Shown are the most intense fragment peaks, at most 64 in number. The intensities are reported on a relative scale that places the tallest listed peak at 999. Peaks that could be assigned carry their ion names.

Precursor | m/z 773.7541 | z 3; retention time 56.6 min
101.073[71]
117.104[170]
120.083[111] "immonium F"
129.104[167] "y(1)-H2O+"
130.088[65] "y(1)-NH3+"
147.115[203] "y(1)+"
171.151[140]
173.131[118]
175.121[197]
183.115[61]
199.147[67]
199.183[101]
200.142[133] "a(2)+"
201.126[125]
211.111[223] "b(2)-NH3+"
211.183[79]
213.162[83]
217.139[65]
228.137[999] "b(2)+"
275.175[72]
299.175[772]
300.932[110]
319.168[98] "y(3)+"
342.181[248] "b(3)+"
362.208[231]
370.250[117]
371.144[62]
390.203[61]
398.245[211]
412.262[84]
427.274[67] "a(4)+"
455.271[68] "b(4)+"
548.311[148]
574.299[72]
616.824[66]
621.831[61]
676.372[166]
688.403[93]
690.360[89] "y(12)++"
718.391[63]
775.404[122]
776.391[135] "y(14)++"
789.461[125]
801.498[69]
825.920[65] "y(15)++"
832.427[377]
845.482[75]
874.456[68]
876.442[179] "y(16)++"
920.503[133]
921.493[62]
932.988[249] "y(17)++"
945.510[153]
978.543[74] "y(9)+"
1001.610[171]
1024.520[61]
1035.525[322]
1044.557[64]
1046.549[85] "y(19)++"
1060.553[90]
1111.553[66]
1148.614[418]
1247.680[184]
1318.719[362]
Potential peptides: {"LNNILTVGDTHYTNLAFLGDK": "90%"}
Molecular formula: C104H163N27O33
Monoisotopic mass: 2318.1907 Da
Error: +21.5 ppm
Bond coverage: 10 of 20
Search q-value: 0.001
Protein match: Bifunctional lysylphosphatidylglycerol flippase/synthetase MprF (mprF, A0AB35FXS8)
Protein positions: 518-538
Probably mixed in: VQAVLDMIQSVSQK, 2+, precursor 773.43. Ions: y(2)+ at 275.175; b(3)+ at 299.175; y(3)+ at 362.208; b(4)+ at 398.245; y(5)+ at 548.311; y(6)+ at 676.372; y(7)+ at 789.461; y(8)+ at 920.503; y(9)+ at 1035.525; y(10)+ at 1148.614; y(11)+ at 1247.680; y(12)+ at 1318.719

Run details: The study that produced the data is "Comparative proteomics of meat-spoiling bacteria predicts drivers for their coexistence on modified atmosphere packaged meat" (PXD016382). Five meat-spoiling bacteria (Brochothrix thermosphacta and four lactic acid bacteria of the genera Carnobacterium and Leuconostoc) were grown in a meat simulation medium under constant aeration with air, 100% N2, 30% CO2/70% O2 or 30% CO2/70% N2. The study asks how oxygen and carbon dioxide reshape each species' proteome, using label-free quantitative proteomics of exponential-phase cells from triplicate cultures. Conditions of this sample: material: bacterial cells; medium: meat simulation medium; time: exponential growth phase. Enzymatic digestion was performed using trypsin. Precursors were fragmented using HCD; instrument: Q Exactive HF-X.